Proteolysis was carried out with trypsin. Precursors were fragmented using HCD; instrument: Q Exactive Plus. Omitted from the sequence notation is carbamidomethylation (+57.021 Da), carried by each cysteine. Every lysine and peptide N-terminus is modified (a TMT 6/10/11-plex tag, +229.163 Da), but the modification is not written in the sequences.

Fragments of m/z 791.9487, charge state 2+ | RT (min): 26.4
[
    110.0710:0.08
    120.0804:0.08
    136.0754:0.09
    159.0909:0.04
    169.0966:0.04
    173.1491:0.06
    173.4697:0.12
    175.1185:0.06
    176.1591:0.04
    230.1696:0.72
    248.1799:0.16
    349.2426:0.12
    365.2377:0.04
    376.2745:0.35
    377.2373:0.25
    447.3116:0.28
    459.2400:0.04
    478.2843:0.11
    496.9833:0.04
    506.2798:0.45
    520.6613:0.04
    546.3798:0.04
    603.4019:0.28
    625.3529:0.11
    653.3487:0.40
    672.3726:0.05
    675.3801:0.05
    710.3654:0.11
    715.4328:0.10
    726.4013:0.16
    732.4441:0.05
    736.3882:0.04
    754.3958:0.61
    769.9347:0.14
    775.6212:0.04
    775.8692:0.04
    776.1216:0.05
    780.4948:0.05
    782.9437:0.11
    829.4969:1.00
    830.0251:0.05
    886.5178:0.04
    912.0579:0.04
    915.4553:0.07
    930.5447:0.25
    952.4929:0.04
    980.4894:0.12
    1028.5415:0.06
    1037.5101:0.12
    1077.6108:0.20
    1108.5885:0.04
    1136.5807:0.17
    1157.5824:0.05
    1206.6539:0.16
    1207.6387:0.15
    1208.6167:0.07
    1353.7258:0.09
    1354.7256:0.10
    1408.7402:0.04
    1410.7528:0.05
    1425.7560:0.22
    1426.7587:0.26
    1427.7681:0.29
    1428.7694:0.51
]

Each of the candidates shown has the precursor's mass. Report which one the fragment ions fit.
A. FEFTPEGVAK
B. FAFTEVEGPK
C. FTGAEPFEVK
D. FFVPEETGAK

Answer: A
Matched b and y ions stand at 16 for A, 4 for B, 5 for C and 6 for D.

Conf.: confident, 99%
Assignments: 829.4969 y6, 230.1696 tag ion, 754.3958 b4, 506.2798 b2, 653.3487 b3, 376.2745 y1, 447.3116 y2, 603.4019 y4, 930.5447 y7, 377.2373 b1, 1077.6108 y8, 1136.5807 b8, 726.4013 a4, 1206.6539 y9, 349.2426 a1, 980.4894 b6, 1037.5101 b7, 625.3529 a3, 782.9437 precursor-H2O 2+, 478.2843 a2, 120.0804 imm(F), 732.4441 y5, 546.3798 y3, 1108.5885 a8, 736.3882 b4-H2O, 952.4929 a6